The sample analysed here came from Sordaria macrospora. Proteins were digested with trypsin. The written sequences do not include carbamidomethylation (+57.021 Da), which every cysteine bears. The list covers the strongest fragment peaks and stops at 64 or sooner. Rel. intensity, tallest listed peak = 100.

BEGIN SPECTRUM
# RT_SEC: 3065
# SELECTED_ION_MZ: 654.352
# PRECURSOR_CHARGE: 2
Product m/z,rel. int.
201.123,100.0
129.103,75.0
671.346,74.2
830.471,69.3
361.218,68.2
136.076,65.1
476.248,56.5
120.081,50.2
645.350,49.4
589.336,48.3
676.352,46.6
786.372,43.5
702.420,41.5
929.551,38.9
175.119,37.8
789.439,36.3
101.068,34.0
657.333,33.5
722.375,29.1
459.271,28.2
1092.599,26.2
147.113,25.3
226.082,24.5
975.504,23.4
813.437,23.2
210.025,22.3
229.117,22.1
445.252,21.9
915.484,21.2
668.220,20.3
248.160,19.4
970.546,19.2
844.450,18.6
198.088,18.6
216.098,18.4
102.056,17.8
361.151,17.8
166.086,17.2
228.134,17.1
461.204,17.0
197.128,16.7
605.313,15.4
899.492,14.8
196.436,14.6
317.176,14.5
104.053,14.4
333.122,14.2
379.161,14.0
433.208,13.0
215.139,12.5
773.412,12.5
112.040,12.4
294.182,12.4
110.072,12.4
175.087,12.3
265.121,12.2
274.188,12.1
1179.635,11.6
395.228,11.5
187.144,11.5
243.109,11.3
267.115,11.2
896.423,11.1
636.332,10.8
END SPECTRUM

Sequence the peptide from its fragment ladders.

The precursor has m/z 654.352 and charge 2+, which gives a neutral mass of 1306.689 Da.

y series, C-terminal end first, starting from the mass of water plus a proton (19.018):
y1 175.119: +156.101 = R
y2 274.188: +99.069 = V
y3 361.218: +87.030 = S
y4 476.248: +115.030 = a gap consistent with D
y5 589.336: +113.088 = L/I
y6 702.420: +113.084 = L/I
y7 830.471: +128.051 = Q
y8 929.551: +99.080 = V
y9 1092.599: +163.048 = Y
y10 1179.635: +87.036 = S
From the final y ion to the full peptide (MH+): 128.06 = Q

The b series is read from the N-terminus and starts from a proton (1.007):
b2 216.098: +215.091 = a gap (could be N + T, or Q + S, in either order)
b3 379.161: +163.063 = Y

So far the sequence reads QSYVQLL[115.030 Da]SVR, with masses in place of the unread parts. Mass does not tell L from I, so L stands for either.

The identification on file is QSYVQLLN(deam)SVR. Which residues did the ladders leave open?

115.030 = N(deam) (calculated 115.027)
Total: 1306.688 Da calculated, 1306.689 Da from the precursor.

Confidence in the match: 99%
Peak identities:
136.076 imm(Y)
175.119 y1+
198.088 b2-H2O+
216.098 b2+
274.188 y2+
361.151 b3-H2O+
361.218 y3+
379.161 b3+
461.204 b4-NH3+
476.248 y4+
589.336 y5+
645.350 precursor-H2O++
702.420 y6+
813.437 y7-NH3+
830.471 y7+
929.551 y8+
1092.599 y9+
1179.635 y10+